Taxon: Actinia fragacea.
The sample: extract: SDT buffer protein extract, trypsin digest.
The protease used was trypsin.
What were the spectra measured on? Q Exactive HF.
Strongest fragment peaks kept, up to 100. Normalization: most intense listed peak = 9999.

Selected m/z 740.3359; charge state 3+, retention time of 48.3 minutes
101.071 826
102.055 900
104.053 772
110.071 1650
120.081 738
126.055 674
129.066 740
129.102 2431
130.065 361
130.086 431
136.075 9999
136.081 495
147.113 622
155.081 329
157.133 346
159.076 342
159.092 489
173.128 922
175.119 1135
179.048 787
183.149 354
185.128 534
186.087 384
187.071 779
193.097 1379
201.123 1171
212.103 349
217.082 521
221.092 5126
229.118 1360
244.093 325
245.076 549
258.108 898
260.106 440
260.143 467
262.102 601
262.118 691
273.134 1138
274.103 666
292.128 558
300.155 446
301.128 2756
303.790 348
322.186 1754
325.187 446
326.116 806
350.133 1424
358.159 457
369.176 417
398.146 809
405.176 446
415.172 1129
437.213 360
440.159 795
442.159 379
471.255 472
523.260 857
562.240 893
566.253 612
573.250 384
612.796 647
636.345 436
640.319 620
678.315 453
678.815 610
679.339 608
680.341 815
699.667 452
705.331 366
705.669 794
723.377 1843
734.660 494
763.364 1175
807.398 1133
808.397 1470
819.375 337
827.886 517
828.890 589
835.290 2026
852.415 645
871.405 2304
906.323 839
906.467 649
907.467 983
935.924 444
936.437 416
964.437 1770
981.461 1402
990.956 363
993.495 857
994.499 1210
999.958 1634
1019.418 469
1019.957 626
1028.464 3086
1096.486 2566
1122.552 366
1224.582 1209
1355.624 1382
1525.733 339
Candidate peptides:
1. YGAGESEGIMKDEESLNSFR [confident]
Mods: none
Theoretical neutral mass: 2217.9848 Da
Precursor mass error: +0.5 ppm
Intensity explained: 57%
Bonds covered: 17 of 19
Specificity: one end was not made by the enzyme
Order not fixed by the main ion series: G8-I9, N17-S18
Annotated peaks:
y1 175.119
y2 322.186
y4 523.260
y5 636.345
y6 723.377
y7 852.415
y8 981.461
y9 1096.486
y10 1224.582
y10 2+ 612.796
y11 1355.624
y11 2+ 678.315
y13 1525.733
y13 2+ 763.364
y14 2+ 827.886
y15 2+ 871.405
y16 2+ 935.924
y17 2+ 964.437
y18 2+ 999.958
y19 2+ 1028.464
b2 221.092
b3 292.128
y14-NH3 2+ 819.375
y18-H2O 2+ 990.956
y19-NH3 2+ 1019.957
a2 193.097
precursor-NH3 3+ 734.660
int(GA-CO) 101.071
int(GA) 129.066
int(GE-CO) 159.076
int(SL-CO) 173.128
int(GAG) 186.087
int(GE) 187.071
int(SL) 201.123
int(ES) 217.082
int(DE) 245.076
int(AGE) 258.108
int(MK) 260.143
int(GES) 274.103
int(EGI) 300.155
imm. E 102.055
imm. M 104.053
imm. F 120.081
imm. Y 136.075
y11 2+ isotope 678.815